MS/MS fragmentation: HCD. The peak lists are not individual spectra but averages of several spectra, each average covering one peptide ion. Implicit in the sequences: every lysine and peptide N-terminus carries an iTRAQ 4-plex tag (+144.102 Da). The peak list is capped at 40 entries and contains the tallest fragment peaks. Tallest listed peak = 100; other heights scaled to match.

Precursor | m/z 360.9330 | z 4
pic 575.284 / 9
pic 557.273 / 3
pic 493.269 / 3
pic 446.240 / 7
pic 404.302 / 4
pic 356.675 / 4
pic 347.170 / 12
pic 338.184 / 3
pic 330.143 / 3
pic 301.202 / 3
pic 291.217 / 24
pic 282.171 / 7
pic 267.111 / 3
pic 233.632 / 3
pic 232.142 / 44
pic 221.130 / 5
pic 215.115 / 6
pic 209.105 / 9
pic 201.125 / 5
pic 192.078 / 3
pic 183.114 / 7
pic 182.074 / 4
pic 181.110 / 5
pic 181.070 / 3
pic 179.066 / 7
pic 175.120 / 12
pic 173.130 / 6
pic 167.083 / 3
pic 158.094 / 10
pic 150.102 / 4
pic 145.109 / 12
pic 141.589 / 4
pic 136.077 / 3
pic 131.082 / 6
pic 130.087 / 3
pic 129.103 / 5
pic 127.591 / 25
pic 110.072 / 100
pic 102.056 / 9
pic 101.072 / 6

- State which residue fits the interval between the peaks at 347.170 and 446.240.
  Difference 99.070, in line with valine (V) (residue mass 99.068).

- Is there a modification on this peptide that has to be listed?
  No reportable modification.

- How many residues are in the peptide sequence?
  11 residues long.

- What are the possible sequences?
  #1 HQTFAHEVDGR (prob. 0.99)

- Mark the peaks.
  imm Q (101.072), imm E (102.056), imm H (110.072), b1 2+ (141.589), whole tag (145.109), y1-NH3 (158.094), y1 (175.120), int AH-CO (181.110), int AH (209.105), y2-NH3 (215.115), y2 (232.142), int HE (267.111), b1 (282.171), y3-NH3 (330.143), y3 (347.170), y6 2+ (356.675), y4 (446.240), b3-H2O (493.269), y5-H2O (557.273), y5 (575.284)

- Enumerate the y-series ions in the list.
  y1, y2, y3, y4, y5 and y6.

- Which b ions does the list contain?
  b1.

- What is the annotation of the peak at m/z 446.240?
  It is y4 at m/z 446.240: the last 4 residues (VDGR), charge 1+.